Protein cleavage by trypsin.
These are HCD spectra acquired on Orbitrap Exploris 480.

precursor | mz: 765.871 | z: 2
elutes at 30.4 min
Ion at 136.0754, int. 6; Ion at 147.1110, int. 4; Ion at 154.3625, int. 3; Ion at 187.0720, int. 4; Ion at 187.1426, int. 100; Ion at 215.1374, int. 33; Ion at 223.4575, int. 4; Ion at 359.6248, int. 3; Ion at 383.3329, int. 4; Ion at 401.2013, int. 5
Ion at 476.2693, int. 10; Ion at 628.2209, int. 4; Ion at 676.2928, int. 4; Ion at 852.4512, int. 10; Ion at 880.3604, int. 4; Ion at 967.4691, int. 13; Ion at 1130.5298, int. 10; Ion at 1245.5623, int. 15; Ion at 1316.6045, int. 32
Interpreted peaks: no ion series assigned
First choice: unknown
Neutral mass: 1529.727 Da